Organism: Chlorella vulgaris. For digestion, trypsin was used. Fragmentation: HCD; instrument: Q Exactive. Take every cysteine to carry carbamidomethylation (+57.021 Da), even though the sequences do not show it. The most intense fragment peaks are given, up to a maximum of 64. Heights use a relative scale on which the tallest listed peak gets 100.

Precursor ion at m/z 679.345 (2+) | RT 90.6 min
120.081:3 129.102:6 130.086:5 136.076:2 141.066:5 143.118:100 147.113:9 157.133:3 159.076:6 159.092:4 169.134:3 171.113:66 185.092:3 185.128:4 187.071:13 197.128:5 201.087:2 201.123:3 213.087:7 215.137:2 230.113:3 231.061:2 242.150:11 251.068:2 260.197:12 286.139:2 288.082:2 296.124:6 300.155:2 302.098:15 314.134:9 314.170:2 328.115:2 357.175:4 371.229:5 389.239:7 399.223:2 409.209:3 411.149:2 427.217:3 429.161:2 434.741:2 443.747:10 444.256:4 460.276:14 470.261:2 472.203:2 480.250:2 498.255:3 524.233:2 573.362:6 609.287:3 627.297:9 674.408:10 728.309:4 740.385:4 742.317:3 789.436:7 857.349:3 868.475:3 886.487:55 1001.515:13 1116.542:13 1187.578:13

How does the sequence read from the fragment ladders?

Precursor record: m/z 679.345 | charge 2+ | neutral mass 1356.675 Da.

The y series is read from the C-terminus and starts from water plus a proton (19.018):
y1 147.113: +128.095 = K
y2 260.197: +113.084 = L/I
y3 389.239: +129.042 = E
y4 460.276: +71.037 = A
y5 573.362: +113.086 = L/I
y6 674.408: +101.046 = T
y7 789.436: +115.028 = D
y8 886.487: +97.051 = P
y9 1001.515: +115.028 = D
y10 1116.542: +115.027 = D
y11 1187.578: +71.036 = A
Step from the final y ion to the whole peptide (MH+): 170.10 = possibly A + V, or G + L/I

b series (read from the N-terminus; start 1.007, a proton):
b2 171.113: +170.106 = possibly A + V, or G + L/I
b3 242.150: +71.037 = A
b4 357.175: +115.025 = D
b5 472.203: +115.028 = D

Sequence with mass gaps: [170.106]ADDPDTLAELK. Each L may be isoleucine.

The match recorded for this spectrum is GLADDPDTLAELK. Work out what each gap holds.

170.106: GL, 170.106 by calculation
The whole peptide comes to 1356.677 Da, against 1356.675 measured.

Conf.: 0.99
Annotated peaks: 143.118: a2; 171.113: b2; 886.487: y8; 302.098: internal ADD; 460.276: y4; 1116.542: y10; 187.071: internal AD; 1187.578: y11; 1001.515: y9; 260.197: y2; 242.150: b3; 443.747: y8(2+); 674.408: y6; 627.297: internal PDTLAE; 314.134: internal PDT; 147.113: y1; 789.436: y7; 213.087: internal DP; 389.239: y3; 129.102: y1-H2O; 573.362: y5; 159.076: internal AD-CO; 296.124: internal PDT-H2O; 197.128: internal TL-H2O; 371.229: y3-H2O; 130.086: y1-NH3; 357.175: b4; 185.128: internal LA; 185.092: internal DP-CO; 157.133: internal LA-CO; 868.475: y8-H2O; 427.217: internal PDTL; 498.255: internal PDTLA; 231.061: internal DD; 314.170: internal LAE; 215.137: internal TL; 201.087: internal AE; 429.161: internal DPDT; 472.203: b5; 434.741: y8-H2O(2+); 300.155: internal LAD; 328.115: internal DDP